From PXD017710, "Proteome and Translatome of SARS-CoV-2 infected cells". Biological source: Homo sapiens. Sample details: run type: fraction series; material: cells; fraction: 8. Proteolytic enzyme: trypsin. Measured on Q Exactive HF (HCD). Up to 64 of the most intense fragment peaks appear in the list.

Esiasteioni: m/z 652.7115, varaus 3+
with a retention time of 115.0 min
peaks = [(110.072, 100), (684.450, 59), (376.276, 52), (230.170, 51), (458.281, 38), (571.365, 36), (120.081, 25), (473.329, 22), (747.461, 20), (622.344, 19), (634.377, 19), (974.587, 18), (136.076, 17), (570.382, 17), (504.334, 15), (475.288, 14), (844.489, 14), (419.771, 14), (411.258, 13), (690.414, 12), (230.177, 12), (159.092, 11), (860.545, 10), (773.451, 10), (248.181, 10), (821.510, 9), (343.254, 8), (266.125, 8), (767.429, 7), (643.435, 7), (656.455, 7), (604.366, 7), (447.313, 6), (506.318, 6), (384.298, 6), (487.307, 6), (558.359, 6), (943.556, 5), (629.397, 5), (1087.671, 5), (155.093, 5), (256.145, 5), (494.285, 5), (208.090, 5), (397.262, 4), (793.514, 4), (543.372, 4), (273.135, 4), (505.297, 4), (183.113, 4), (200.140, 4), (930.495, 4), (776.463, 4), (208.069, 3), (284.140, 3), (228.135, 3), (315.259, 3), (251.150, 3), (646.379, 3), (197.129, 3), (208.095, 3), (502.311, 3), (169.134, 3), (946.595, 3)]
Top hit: [+229.1629]-LDILHQVAM[+15.9949]WQK[+229.1629], 0.99
Intensity explained: 60%; Bonds covered: 9 of 11; Protein match: Large ribosomal subunit protein uL4m (MRPL4, Q9BYD3); Protein positions: 93-104; Taxon: Homo sapiens; Residues whose order the peaks leave open: V7-M9
Annotated peaks: 110.072 Imm-H, 684.450 b4, 376.276 y1, 230.170 whole tag, 458.281 b2, 571.365 b3, 504.334 y2, 475.288 b6++, 844.489 y5-CH4SO, 411.258 b5++, 690.414 y3, 159.092 Imm-W, 773.451 y4-CH4SO, 821.510 b5, 343.254 b1, 266.125 HQ internal, 656.455 a4, 487.307 y2-NH3, 943.556 y6-CH4SO, 793.514 a5, 543.372 a3, 200.140 QV-CO internal, 228.135 QV internal, 315.259 a1, 251.150 LH internal